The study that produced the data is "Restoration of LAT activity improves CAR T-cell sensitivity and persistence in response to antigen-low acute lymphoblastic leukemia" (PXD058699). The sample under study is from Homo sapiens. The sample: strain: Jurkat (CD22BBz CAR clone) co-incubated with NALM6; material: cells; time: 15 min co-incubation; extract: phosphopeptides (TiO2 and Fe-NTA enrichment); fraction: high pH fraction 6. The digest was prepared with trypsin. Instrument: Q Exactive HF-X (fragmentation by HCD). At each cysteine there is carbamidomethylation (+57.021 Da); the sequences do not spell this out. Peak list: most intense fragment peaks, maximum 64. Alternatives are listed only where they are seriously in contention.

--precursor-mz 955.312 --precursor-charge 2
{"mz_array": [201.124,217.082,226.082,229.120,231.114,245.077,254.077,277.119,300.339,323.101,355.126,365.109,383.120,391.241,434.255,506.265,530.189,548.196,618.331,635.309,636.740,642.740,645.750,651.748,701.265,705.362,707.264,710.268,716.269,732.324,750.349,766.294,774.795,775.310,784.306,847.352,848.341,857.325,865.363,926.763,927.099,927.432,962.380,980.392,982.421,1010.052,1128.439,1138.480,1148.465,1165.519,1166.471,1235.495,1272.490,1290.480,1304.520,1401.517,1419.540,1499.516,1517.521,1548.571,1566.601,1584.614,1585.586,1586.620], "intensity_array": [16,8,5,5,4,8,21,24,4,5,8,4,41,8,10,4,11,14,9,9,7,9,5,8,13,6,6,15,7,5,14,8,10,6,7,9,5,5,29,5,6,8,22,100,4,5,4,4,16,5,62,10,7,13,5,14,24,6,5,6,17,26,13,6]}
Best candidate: EVR(+6)DEDDDWS(ph)S(ph)DEF
Estimated confidence: 99%
Other possibilities: none
Elemental formula: C66[13C]6H100N18O39P2; Explained intensity: 45%; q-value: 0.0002; From protein: DNA-directed RNA polymerase II subunit GRINL1A (POLR2M, P0CAP2); Protein's organism: Homo sapiens
Peak identities:
229.120 b2
391.241 b3
506.265 b4
635.309 b5
865.363 b7
980.392 b8
1166.471 b9
277.119 y2-H2O
732.324 b6-H2O
847.352 b7-H2O
848.341 b7-NH3
962.380 b8-H2O
1148.465 b9-H2O
1235.495 b10-H3PO4
1517.521 b12-H3PO4
201.124 a2
1138.480 a9
217.082 DE-CO internal
245.077 DE internal